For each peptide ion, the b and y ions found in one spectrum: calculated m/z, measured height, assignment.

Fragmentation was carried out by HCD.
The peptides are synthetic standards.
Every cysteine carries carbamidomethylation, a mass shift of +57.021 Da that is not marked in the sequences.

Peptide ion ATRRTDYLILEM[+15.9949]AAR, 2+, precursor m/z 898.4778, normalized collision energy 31
175.119: 52 [y1]
246.156: 10 [y2]
317.193: 16 [y3]
329.193: 35 [b3]
464.229: 23 [y4]
485.294: 19 [b4]
586.342: 6 [b5]
593.271: 6 [y5]
666.867: 13 [b11^2+]
701.369: 100 [b6]
734.385: 16 [y12^2+]
811.422: 10 [b14^2+]
1095.587: 61 [y9]
1203.684: 10 [b10]
1311.661: 10 [y11]
1332.727: 16 [b11]

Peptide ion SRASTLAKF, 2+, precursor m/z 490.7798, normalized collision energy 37
166.086: 11 [y1]
244.140: 3 [b2]
294.181: 22 [y2]
315.178: 1 [b3]
365.218: 3 [y3]
402.210: 2 [b4]
503.257: 34 [b5]
616.341: 68 [b6]
687.378: 100 [b7]
815.473: 11 [b8]

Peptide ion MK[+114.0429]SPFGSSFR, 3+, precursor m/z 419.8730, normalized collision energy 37
175.119: 31 [y1]
231.112: 3 [b3^2+]
322.187: 17 [y2]
374.186: 14 [b2]
409.219: 32 [y3]
461.218: 32 [b3]
496.251: 22 [y4]
553.273: 100 [y5]
558.270: 2 [b4]
700.341: 15 [y6]
797.394: 7 [y7]